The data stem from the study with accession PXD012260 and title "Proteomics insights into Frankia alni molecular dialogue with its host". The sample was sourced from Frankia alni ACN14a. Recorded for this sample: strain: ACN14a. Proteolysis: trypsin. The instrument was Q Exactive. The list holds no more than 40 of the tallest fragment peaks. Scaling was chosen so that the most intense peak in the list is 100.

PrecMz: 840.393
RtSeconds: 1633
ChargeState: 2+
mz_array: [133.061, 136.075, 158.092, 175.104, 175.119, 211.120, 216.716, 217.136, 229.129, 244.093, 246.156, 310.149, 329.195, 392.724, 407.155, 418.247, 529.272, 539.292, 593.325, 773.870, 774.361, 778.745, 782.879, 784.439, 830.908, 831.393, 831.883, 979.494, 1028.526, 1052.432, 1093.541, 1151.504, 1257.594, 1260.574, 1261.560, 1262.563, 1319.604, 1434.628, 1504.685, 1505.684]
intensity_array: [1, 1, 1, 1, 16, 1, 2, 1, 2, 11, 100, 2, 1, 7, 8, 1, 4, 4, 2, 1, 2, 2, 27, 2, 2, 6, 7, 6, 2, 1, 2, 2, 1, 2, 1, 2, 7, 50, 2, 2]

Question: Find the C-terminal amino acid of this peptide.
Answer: R, that is, arginine.

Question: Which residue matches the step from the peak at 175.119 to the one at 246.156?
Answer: The gap amounts to 71.037; the matching residue is alanine (A) at residue mass 71.037.

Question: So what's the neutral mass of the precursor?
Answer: It comes to 1678.771 Da, via (m/z − 1.00728) × 2.

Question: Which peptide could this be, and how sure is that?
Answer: DQYYNPDRVPADAR
Confidence: 0.99
Lower-ranked matches: none

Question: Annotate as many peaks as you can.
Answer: 175.119 is y1, 246.156 is y2, 529.272 is y5, 784.439 is y7, 392.724 is y7^2, 782.879 is y13^2, 244.093 is b2, 407.155 is b3, 1052.432 is b8, 1151.504 is b9, 1319.604 is b11, 1434.628 is b12, 158.092 is y1-17, 229.129 is y2-17, 979.494 is y9-17, 1093.541 is y10-17, 773.870 is y13-18^2, 774.361 is y13-17^2, 831.393 is p-18^2, 831.883 is p-17^2, 136.075 is Y immonium

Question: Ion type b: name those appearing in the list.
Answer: b2, b3, b8, b9, b11 and b12.

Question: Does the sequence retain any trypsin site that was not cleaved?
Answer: 1 skipped, after R8.

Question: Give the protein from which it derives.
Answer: Uncharacterized protein (FRAAL1241, Q0RRB8), residues 210 to 223.